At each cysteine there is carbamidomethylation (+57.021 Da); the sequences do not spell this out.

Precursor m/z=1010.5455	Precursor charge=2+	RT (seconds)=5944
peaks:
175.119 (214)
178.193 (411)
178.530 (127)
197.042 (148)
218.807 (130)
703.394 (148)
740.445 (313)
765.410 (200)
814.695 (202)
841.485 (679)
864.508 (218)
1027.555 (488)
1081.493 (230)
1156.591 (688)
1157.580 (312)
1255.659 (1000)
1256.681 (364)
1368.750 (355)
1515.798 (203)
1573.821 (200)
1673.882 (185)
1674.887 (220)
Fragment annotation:
175.119 → y1
740.445 → y7
841.485 → y8
1027.555 → y10
1156.591 → y11
1255.659 → y12
1368.750 → y13
1515.798 → y14
1673.882 → y16
864.508 → b8
765.410 → b15-H2O²⁺
1674.887 → y16 M+1
Putative peptide: KAFTGFIVEADTPGIQIGR 0.99
Molecular formula: C92H146N24O27
Precursor error: -1.2 ppm
Share of listed intensity explained: 68%
Cleavages seen: 9 of 18
Protein: Medium-chain specific acyl-CoA dehydrogenase, mitochondrial (ACADM, P11310)
Location: 217-235
Observed mass: 2019.076 Da
Peptide ends: one end was not made by the enzyme

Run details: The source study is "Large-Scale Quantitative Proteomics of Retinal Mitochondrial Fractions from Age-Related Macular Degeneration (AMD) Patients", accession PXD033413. The biological source of the sample is Homo sapiens. Sample conditions: material: retinal pigment epithelium, organelle-enriched fraction; clinical group: early AMD (Minnesota Grading System stage 2). Digestion protease: trypsin. Spectra from Orbitrap Fusion Lumos.